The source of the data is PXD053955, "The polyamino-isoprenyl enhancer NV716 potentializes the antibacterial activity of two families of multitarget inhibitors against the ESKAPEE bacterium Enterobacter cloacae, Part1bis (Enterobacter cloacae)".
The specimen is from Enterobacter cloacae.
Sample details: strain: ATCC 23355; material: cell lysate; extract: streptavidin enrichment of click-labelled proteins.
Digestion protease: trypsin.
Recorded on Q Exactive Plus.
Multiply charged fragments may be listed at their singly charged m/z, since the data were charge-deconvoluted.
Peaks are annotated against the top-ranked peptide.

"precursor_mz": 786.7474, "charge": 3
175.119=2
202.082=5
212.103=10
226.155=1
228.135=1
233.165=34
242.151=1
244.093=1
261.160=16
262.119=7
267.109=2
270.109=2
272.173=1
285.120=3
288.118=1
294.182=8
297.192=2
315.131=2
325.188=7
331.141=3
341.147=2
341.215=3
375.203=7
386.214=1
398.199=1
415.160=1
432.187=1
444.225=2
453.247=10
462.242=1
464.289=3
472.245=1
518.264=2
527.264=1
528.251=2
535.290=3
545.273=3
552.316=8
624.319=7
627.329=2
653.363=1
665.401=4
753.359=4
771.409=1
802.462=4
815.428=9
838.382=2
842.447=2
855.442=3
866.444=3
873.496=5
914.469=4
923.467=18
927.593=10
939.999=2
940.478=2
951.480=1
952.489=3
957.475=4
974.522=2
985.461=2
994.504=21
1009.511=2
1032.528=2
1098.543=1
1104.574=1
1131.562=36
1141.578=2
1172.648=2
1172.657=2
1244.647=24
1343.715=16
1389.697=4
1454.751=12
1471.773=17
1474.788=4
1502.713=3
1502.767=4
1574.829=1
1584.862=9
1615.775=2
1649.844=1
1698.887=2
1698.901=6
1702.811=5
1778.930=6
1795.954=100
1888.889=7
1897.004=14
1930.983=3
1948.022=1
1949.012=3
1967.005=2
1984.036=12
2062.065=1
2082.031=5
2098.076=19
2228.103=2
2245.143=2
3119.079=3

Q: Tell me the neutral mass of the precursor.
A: 2357.220 Da = 3 × (m/z − 1.00728).

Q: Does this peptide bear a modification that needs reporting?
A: Yes, it is modified: carbamidomethylation on C17.

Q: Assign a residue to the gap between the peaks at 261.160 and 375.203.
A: That is a gap of 114.043, so it matches asparagine (N) (residue mass 114.043).

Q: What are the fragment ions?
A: 202.082 internal NS; 212.103 internal PN; 228.135 internal NI; 233.165 a2+; 242.151 internal IQ; 261.160 b2+; 262.119 internal FN; 294.182 y2+; 325.188 internal PNI; 331.141 internal C[Carbamidomethyl]GL; 375.203 b3+; 444.225 b4-H2O+; 453.247 internal PNIQ; 464.289 y4+; 545.273 b5-H2O+; 552.316 internal PNIQV; 624.319 y5+; 665.401 internal PNIQVI; 753.359 y6+; 866.444 y7+; 923.467 y8+; 939.999 y17-H2O++; 994.504 y9+; 1131.562 y10+; 1244.647 y11+; 1343.715 y12+; 1454.751 y13-NH3+; 1471.773 y13+; 1474.788 b14-H2O+; 1584.862 y14+; 1698.901 y15+; 1778.930 y16-NH3+; 1795.954 y16+; 1897.004 y17+; 1967.005 y18-NH3+; 1984.036 y18+; 2098.076 y19+; 2228.103 y20-NH3+; 2245.143 y20+

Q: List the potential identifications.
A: LFNSTPNIQVIHAGLEC[Carbamidomethyl]GLFK
Estimated probability: 99%
Other contenders: none found